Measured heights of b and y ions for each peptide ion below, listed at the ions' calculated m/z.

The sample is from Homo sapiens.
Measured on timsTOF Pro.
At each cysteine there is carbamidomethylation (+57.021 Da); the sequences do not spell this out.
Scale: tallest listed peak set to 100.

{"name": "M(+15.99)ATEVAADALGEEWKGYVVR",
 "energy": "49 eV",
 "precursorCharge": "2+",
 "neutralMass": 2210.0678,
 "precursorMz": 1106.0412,
 "mass_to_charge": [274.187, 373.256, 449.170, 536.319, 548.238, 593.341, 619.276, 690.313, 721.436, 805.340, 876.377, 907.515, 989.461, 1036.557, 1222.621, 1335.706, 1406.743, 1592.807],
 "h": [100, 72, 69, 58, 31, 62, 78, 92, 35, 26, 42, 48, 50, 80, 55, 44, 49, 67],
 "ann": ["y2", "y3", "b4", "y4", "b5", "y5", "b6", "b7", "y6", "b8", "b9", "y7", "b10", "y8", "y10", "y11", "y12", "y14"]}

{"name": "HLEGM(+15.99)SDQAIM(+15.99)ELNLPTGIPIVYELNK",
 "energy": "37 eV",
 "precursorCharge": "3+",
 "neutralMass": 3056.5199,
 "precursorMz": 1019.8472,
 "mass_to_charge": [261.156, 374.240, 380.193, 457.687, 488.279, 493.206, 503.282, 544.821, 549.748, 584.250, 623.266, 666.346, 671.282, 672.382, 687.787, 728.924, 744.329, 765.414, 785.946, 786.309, 801.350, 857.892, 907.009, 914.367, 956.943, 975.551, 980.527, 985.404, 985.453, 1041.995, 1072.587, 1088.635, 1098.488, 1145.656, 1196.598, 1237.646, 1245.524, 1342.651, 1343.757, 1374.566, 1404.196, 1456.841, 1487.651, 1570.884],
 "h": [46, 19, 19, 21, 30, 28, 18, 19, 26, 15, 24, 26, 5, 100, 37, 29, 31, 20, 20, 4, 31, 66, 21, 9, 15, 56, 36, 17, 38, 15, 15, 10, 10, 20, 16, 11, 13, 13, 11, 19, 10, 24, 4, 14],
 "ann": ["y2", "y3", "b3", "b8^2", "y8^2", "b9^2", "y4", "y9^2", "b10^2", "b5", "b11^2", "y5", "b6", "y12^2", "b12^2", "y13^2", "b13^2", "y6", "y14^2", "b7", "b14^2", "b15^2", "y16^2", "b8", "b17^2", "y8", "y17^2", "b9", "b18^2", "b19^2", "y19^2", "y9", "b10", "y10", "b22^2", "y22^2", "b11", "b24^2", "y12", "b12", "y25^2", "y13", "b13", "y14"]}

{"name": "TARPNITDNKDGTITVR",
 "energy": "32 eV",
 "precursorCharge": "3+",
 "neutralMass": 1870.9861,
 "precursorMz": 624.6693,
 "mass_to_charge": [274.187, 329.193, 375.235, 377.714, 426.246, 445.259, 488.319, 492.249, 502.280, 540.289, 556.296, 559.794, 589.367, 610.318, 613.810, 642.321, 646.388, 653.373, 692.844, 749.386, 754.421, 761.415, 772.407, 849.444, 869.448, 889.510, 983.490, 1003.553, 1111.585, 1118.580, 1219.628],
 "h": [3, 24, 4, 11, 9, 14, 17, 13, 20, 29, 22, 8, 36, 11, 43, 8, 85, 15, 8, 12, 10, 100, 20, 2, 41, 14, 16, 2, 13, 3, 10],
 "ann": ["y2", "b3", "y3", "b7^2", "b4", "y8^2", "y4", "b9^2", "y9^2", "b5", "b10^2", "y10^2", "y5", "y11^2", "b11^2", "b12^2", "y6", "b6", "b13^2", "b14^2", "b7", "y7", "y14^2", "b16^2", "b8", "y8", "b9", "y9", "b10", "y10", "y11"]}

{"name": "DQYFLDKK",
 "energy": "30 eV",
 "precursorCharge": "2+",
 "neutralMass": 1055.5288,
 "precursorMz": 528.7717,
 "mass_to_charge": [244.093, 275.208, 390.235, 407.156, 503.319, 554.225, 650.387, 813.451, 941.509],
 "h": [54, 45, 21, 47, 9, 21, 72, 100, 19],
 "ann": ["b2", "y2", "y3", "b3", "y4", "b4", "y5", "y6", "y7"]}

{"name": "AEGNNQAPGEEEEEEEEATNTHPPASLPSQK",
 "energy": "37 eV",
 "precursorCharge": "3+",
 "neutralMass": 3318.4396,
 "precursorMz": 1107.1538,
 "mass_to_charge": [258.108, 372.151, 459.256, 486.194, 572.340, 614.253, 685.290, 782.343, 789.400, 827.462, 839.364, 853.921, 924.515, 1061.574, 1112.006, 1176.527, 1241.049, 1269.559, 1318.086, 1353.604],
 "h": [41, 28, 55, 44, 49, 36, 100, 8, 33, 31, 9, 52, 17, 42, 55, 65, 23, 48, 32, 65],
 "ann": ["b3", "b4", "y4", "b5", "y5", "b6", "b7", "b8", "y15^2", "y8", "b9", "y16^2", "y9", "y10", "y20^2", "y21^2", "y22^2", "y23^2", "y24^2", "y25^2"]}

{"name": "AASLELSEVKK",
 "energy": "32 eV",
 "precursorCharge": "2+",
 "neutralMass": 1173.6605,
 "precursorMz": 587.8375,
 "mass_to_charge": [275.208, 343.198, 374.276, 503.319, 585.324, 590.351, 672.356, 703.435, 832.477, 945.562, 1032.594],
 "h": [75, 67, 49, 55, 61, 65, 61, 100, 88, 80, 12],
 "ann": ["y2", "b4", "y3", "y4", "b6", "y5", "b7", "y6", "y7", "y8", "y9"]}